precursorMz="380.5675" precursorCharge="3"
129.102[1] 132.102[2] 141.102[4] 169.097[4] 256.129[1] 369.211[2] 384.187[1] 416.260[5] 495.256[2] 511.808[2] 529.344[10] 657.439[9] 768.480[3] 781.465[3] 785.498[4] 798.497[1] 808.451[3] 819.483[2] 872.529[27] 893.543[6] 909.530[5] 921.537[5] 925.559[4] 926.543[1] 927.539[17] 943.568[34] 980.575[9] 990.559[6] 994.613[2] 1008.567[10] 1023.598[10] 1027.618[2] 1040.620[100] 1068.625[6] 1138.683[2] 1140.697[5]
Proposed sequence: VPASQKLRQL
Certainty: 99%
Molecular formula: C50H90N16O14; Calculated monoisotopic mass: 1138.6822 Da; Precursor error: -1.4 ppm; Bonds covered: 8 of 9; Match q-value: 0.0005; Protein: B-cell linker protein (BLNK, Q8WV28); Taxon: Homo sapiens
Interpreted peaks: 132.102 [y1], 141.102 [internal PA-CO], 169.097 [internal PA], 256.129 [internal PAS], 384.187 [internal PASQ], 416.260 [y3], 511.808 [y9-H2O++], 529.344 [y4], 657.439 [y5], 785.498 [y6], 872.529 [y7], 925.559 [y8-H2O], 926.543 [y8-NH3], 943.568 [y8], 1023.598 [y9-NH3], 1040.620 [y9]

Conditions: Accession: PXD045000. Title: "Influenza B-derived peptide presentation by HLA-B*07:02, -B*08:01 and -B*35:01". The sample was taken from Homo sapiens. Recorded for this sample: strain: C1R.B*07:02; material: B-lymphoblastoid cells; genotype: transfected with HLA-B*07:02; treatment: uninfected; extract: HLA class I peptides immunopurified with W6/32 antibody; fraction: pool 3. A protease was not used on the sample before the peptides were measured. Data were collected on Q Exactive.